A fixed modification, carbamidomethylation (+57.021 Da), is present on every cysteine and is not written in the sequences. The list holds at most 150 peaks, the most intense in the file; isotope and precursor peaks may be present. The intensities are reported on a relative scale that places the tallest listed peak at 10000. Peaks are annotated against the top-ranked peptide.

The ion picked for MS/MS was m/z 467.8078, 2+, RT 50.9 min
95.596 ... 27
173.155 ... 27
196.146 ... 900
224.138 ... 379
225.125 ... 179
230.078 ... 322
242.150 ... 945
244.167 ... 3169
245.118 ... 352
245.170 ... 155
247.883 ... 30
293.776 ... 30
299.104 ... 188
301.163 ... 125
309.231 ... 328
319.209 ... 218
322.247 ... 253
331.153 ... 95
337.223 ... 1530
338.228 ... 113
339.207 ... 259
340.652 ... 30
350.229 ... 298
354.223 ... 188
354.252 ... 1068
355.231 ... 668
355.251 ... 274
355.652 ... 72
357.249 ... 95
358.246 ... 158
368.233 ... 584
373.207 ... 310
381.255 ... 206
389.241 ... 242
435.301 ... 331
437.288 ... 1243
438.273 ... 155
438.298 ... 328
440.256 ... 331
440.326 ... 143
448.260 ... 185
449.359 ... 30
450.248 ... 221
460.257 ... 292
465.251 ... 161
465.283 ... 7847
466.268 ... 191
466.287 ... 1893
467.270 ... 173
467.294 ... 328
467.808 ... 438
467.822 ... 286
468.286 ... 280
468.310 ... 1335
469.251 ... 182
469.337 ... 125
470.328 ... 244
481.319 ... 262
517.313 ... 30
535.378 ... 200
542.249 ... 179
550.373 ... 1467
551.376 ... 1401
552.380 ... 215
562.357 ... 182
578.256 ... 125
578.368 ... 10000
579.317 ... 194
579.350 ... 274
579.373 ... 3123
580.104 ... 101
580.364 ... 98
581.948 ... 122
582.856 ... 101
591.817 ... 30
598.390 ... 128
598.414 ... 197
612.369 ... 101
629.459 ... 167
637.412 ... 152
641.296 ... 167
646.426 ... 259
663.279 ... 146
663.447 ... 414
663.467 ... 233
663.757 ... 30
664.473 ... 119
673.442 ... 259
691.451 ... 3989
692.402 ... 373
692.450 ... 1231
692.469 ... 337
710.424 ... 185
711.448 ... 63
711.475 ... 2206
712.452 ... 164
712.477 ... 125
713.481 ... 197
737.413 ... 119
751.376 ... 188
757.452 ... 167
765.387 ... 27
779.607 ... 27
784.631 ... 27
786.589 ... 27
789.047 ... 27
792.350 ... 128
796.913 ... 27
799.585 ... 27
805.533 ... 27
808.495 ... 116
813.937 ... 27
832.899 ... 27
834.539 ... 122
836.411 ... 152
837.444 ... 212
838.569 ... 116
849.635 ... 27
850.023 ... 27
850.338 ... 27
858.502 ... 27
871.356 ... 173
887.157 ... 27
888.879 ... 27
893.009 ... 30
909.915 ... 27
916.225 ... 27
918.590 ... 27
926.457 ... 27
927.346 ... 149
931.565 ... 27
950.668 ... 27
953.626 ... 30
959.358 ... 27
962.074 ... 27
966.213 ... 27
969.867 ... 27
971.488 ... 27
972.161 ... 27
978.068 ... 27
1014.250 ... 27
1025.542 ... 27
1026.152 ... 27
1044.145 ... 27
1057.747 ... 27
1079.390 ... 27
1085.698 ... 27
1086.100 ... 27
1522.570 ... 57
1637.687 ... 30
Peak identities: 244.167 y2, 357.249 y3, 481.319 b4, 578.368 b5, 691.451 b6, 673.442 b6-H2O, 337.223 b6-H2O++, 663.467 a6, 245.170 y2 isotope, 579.373 b5 isotope, 664.473 a6 isotope, 692.450 b6 isotope
Proposed peptides:
1. KVRPPLPK 25%

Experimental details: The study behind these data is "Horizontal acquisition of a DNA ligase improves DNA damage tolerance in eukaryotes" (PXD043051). Organism of origin: Adineta vaga. Cleaved with trypsin. Note that the instrument was timsTOF Pro.